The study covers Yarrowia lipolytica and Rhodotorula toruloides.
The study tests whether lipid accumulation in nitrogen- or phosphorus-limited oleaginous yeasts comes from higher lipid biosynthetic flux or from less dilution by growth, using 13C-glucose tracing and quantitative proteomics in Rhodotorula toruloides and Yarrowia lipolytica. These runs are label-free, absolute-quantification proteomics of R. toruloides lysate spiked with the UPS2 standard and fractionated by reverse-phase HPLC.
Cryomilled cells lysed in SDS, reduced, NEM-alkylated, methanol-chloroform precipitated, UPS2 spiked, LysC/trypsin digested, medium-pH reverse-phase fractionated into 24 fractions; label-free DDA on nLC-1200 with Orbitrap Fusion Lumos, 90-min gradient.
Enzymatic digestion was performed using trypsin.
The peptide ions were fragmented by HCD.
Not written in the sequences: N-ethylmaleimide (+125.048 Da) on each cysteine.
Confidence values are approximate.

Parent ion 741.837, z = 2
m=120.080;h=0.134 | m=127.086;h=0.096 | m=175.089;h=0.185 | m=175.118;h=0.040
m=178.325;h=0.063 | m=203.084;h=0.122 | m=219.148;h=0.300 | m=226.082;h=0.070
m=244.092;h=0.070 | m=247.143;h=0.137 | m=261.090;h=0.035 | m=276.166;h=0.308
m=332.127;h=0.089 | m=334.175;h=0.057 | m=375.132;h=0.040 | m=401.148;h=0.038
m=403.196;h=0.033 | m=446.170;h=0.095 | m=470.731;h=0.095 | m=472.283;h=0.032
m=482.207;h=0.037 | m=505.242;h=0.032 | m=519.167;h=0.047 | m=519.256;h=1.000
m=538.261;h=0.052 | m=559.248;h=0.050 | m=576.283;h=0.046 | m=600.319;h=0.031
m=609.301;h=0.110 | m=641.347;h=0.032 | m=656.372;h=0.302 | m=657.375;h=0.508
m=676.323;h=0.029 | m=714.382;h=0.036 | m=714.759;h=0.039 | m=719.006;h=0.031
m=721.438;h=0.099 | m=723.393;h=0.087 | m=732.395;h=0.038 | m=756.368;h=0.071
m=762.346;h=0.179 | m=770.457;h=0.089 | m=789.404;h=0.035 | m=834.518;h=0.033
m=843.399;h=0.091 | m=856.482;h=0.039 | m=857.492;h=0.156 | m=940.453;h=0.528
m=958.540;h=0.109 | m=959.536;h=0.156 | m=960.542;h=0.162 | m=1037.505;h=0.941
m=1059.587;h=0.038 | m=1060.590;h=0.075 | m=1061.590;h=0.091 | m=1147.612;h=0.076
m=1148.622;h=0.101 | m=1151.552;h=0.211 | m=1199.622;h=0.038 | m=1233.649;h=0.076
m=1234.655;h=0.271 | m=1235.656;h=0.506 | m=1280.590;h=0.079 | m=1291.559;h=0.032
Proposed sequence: AMENPPSFAFDTR
Probability: 0.99
Competing matches: -
Modified residues: none
Chemical formula: C65H95N17O21S
Monoisotopic mass: 1481.6609 Da
Explained intensity: 50%
Fragment annotation: 120.08 -> immonium F, 175.09 -> a2, 175.12 -> y1, 203.08 -> b2, 226.08 -> int. EN-H2O, 244.09 -> int. EN, 261.09 -> int. ME, 276.17 -> y2, 332.13 -> b3, 375.13 -> int. MEN, 403.20 -> int. PSFA, 446.17 -> b4, 470.73 -> y8²⁺, 519.26 -> y9²⁺, 538.26 -> y4, 576.28 -> y10²⁺, 609.30 -> y5, 756.37 -> y6, 843.40 -> y7, 940.45 -> y8, 1037.51 -> y9, 1151.55 -> y10, 1280.59 -> y11